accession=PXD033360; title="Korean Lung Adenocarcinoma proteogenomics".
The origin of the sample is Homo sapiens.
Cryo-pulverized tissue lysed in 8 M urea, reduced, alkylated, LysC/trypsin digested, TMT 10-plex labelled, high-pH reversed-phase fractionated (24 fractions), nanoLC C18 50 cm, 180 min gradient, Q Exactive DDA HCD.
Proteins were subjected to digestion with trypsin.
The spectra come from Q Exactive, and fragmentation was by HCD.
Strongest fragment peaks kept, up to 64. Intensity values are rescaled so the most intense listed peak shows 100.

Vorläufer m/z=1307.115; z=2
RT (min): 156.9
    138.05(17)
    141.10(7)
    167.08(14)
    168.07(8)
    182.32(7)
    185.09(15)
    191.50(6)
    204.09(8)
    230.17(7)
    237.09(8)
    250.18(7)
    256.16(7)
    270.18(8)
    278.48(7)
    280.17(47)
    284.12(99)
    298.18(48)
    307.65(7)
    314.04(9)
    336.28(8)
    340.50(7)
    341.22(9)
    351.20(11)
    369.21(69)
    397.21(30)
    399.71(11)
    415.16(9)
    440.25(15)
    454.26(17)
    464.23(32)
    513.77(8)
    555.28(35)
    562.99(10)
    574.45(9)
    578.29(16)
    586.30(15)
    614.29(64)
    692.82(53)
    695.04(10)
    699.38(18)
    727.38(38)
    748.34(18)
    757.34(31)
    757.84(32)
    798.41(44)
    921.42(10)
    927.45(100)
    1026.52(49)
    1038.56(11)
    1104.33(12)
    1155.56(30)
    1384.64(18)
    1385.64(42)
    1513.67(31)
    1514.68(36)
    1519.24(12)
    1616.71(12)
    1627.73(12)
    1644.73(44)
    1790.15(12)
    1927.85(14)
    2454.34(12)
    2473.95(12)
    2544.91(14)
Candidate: [TMT6plex]-SHC[Carbamidomethyl]IAEVENDEMPADLPSLAAD, very likely
Mods: a TMT 6/10/11-plex tag on the N-terminus and carbamidomethylation on C3
Chemical formula: C106[13C]4H174N27[15N]O41S2
Calculated monoisotopic mass: 2612.1937 Da
Cleavages seen: 11 of 21
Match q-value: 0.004
Protein's organism: Homo sapiens
Neutral mass: 2612.215 Da
Peptide ends: one end was not made by the enzyme
Stretches of unproven order: S1-H2, N9-D10, P13-D15, L16-D22
Annotation: b6 at 927.45; int PAD at 284.12; int PSLA at 369.21; b3 at 614.29; b7 at 1026.52; int LPS at 298.18; int LPS-H2O at 280.17; b12 at 1644.73; b5 at 798.41; b4 at 727.38; b11+i at 1514.68; y6-H2O at 555.28; b11^2+i at 757.84; b11^2 at 757.34; b11 at 1513.67; b8 at 1155.56; int PADL at 397.21; b10 at 1384.64; b11-H2O^2 at 748.34; a4 at 699.38; b2 at 454.26; a3 at 586.30; int PSLAA at 440.25; b15 at 1927.85; int MPAD at 415.16; tag ion at 230.17; int LAA at 256.16